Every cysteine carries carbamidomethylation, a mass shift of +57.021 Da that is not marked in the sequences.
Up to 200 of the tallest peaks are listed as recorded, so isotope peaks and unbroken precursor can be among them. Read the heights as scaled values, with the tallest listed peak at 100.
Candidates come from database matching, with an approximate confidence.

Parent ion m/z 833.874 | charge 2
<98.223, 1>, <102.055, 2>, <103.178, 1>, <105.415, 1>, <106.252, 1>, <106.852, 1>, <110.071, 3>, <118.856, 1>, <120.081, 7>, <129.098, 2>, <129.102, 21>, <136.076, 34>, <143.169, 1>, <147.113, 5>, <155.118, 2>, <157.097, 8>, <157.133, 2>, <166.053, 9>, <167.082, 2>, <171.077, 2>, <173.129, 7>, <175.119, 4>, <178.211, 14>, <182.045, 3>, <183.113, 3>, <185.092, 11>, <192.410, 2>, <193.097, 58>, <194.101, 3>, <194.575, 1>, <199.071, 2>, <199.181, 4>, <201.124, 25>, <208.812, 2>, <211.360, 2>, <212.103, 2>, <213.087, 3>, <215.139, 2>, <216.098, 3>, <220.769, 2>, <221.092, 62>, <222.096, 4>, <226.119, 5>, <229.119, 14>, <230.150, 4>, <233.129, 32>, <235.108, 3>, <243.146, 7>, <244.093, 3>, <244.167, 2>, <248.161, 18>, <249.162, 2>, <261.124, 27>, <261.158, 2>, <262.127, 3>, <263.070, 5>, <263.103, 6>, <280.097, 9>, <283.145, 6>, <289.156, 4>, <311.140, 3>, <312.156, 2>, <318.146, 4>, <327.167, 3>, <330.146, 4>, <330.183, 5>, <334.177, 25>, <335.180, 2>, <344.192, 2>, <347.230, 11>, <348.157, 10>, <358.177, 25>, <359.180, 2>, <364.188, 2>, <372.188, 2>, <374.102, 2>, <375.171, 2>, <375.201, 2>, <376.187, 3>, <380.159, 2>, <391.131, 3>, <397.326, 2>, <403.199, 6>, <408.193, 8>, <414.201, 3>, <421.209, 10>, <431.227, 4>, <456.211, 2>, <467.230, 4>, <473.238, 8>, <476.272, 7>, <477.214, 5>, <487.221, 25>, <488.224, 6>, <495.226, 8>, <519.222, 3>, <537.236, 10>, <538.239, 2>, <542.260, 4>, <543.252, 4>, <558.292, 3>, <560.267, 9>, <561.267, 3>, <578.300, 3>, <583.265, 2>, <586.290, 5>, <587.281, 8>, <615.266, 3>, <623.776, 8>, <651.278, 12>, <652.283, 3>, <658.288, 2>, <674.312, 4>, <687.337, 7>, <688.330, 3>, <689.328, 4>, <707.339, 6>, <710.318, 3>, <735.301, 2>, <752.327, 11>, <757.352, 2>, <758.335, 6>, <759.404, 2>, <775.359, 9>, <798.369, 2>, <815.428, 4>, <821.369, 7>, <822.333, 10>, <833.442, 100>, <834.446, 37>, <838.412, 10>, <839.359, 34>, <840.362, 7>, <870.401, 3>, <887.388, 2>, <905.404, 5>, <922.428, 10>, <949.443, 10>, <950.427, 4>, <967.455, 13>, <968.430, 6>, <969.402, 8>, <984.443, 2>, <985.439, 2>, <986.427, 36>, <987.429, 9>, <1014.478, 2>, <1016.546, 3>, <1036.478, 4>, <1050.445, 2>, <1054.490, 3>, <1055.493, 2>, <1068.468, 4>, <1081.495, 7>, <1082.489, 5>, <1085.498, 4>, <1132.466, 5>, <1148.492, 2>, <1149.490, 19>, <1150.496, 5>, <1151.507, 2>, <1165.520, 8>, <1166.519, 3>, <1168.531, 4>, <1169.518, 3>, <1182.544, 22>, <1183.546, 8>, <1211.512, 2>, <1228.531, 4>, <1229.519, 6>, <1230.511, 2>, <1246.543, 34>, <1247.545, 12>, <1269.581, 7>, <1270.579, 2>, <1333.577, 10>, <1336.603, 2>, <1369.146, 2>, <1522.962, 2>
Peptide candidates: {"GYLSPYFSTNKENM[Oxidation]": "almost certain"}
PTMs: oxidation on M14; Theoretical neutral mass: 1665.7345 Da; Share of listed intensity explained: 56%; Residues the ladder does not order: G1-Y2, K11-E12
Marked peaks: 102.055 imm E, 120.081 imm F, 136.076 imm Y, 157.097 int(SP-CO), 166.053 y1, 167.082 int(SP-H2O), 173.129 int(LS-CO), 183.113 int(LS-H2O), 185.092 int(SP), 193.097 a2, 194.101 a2 isotope, 201.124 int(LS), 216.098 y2-CH4SO, 221.092 b2, 222.096 b2 isotope, 233.129 int(PY-CO), 235.108 int(FS), 243.146 int(NK), 244.093 int(EN), 261.124 int(PY), 262.127 int(PY) isotope, 263.070 y2-NH3, 280.097 y2, 283.145 int(YF-CO), 311.140 int(YF), 330.146 int(SPY-H2O), 334.177 b3, 335.180 b3 isotope, 344.192 int(TNK), 348.157 int(SPY), 364.188 int(YLS), 372.188 int(NKE), 391.131 y3-H2O, 403.199 b4-H2O, 408.193 int(PYF), 421.209 b4, 431.227 int(STNK), 473.238 y4-CH4SO, 495.226 int(SPYF), 519.222 y4-H2O, 537.236 y4, 538.239 y4 isotope, 587.281 y5-CH4SO, 615.266 y10-NH3++, 623.776 y10++, 651.278 y5, 652.283 y5 isotope, 658.288 y11-H2O++, 688.330 y6-CH4SO, 710.318 int(PYFSTN), 735.301 y6-NH3, 752.327 y6, 775.359 y7-CH4SO, 822.333 y7-NH3, 839.359 y7, 840.362 y7 isotope, 922.428 y8-CH4SO, 969.402 y8-NH3, 986.427 y8, 987.429 y8 isotope, 1085.498 y9-CH4SO, 1132.466 y9-NH3, 1149.490 y9, 1150.496 y9 isotope, 1151.507 y9 2nd isotope, 1182.544 y10-CH4SO, 1183.546 y10-CH4SO isotope, 1228.531 y10-H2O, 1229.519 y10-NH3, 1230.511 y10-NH3 isotope, 1246.543 y10, 1247.545 y10 isotope, 1269.581 y11-CH4SO, 1270.579 y11-CH4SO isotope, 1333.577 y11

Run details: Species of origin: Borreliella burgdorferi. Experimental condition: run type: fraction series; strain: B31-5A4; extract: total proteome, high pH reversed-phase fractionation; fraction: fraction 6.